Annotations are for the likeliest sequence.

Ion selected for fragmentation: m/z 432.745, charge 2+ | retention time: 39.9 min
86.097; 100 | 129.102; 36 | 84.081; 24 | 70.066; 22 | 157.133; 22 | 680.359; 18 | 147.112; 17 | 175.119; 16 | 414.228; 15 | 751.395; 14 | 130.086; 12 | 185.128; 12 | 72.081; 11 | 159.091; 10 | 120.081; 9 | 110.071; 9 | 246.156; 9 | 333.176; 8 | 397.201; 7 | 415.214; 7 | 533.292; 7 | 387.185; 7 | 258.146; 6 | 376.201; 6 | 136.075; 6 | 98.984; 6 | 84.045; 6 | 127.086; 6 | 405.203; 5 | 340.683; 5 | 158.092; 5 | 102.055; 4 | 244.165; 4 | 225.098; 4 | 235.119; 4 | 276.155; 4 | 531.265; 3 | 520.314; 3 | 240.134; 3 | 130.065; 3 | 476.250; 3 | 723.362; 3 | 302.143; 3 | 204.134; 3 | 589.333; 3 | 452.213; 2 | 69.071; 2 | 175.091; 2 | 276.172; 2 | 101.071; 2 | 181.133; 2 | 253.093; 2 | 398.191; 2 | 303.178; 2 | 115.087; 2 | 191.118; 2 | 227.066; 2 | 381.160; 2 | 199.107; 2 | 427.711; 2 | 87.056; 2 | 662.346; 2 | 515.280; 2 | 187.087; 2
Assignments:
y1 +K: 147.112
y2 +E: 276.155
y4 +KE: 533.292
y5 +F: 680.359
y5++: 340.683
y6 +A: 751.395
y6++: 376.201
b2 +LA: 185.128
b5 +FKE: 589.333
y1-H2O: 129.102
y1-NH3: 130.086
y2-H2O: 258.146
y3-H2O: 387.185
y4-H2O: 515.280
y5-H2O: 662.346
a2: 157.133
FK internal: 276.172
AFKE internal: 476.250
Imm-E-H2O: 84.045
Imm-K-NH3: 84.081
Imm-L/I: 86.097
Imm-E: 102.055
Imm-F: 120.081
Putative peptide: LAFKEEK (very strong, 99%)
Modifications: none | Formula: C40H65N9O12 | Calculated monoisotopic mass: 863.4753 Da | Matched intensity: 60% | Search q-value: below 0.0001 | From protein: Tyrosine--tRNA ligase, cytoplasmic (TYS1, P36421) | Position in protein: 310-316 | Precursor neutral mass: 863.475 Da

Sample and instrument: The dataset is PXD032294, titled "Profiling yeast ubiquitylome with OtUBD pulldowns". Taxon: Saccharomyces cerevisiae. The sample: material: whole cell lysate, affinity pulldown eluate; medium: YPD; time: mid-exponential phase. Digested with trypsin. Acquisition instrument: Q Exactive.